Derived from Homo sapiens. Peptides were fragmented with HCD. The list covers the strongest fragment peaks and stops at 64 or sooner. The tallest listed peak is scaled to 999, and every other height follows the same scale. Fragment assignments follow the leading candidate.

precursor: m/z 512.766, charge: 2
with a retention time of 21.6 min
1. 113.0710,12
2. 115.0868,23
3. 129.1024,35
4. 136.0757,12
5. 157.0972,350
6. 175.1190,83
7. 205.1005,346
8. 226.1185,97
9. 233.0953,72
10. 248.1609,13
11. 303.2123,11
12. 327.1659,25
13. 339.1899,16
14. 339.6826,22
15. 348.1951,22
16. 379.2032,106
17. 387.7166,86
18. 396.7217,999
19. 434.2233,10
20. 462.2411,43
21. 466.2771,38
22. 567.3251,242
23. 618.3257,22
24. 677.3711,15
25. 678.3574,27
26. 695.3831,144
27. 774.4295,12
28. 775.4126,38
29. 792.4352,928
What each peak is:
175.1190 y1 +R
303.2123 y2 +K
466.2771 y3 +Y
567.3251 y4 +T
695.3831 y5 +Q
348.1951 y5^2+
792.4352 y6 +P
396.7217 y6^2+
462.2411 y7^2+ +M
233.0953 b2 +TM
677.3711 y5-18
678.3574 y5-17
339.1899 y5-18^2+
339.6826 y5-17^2+
774.4295 y6-18
775.4126 y6-17
387.7166 y6-18^2+
205.1005 a2
226.1185 int. PQ
327.1659 int. PQT
618.3257 int. PQTYK
136.0757 immonium Y
Assignment: TMPQTYKR (confidence 99%)
Mods: none
Formula: C44H73N13O13S
Share of listed intensity explained: 86%
Backbone bonds with an ion: 7 of 7
Species: Homo sapiens
Precursor neutral mass: 1023.517 Da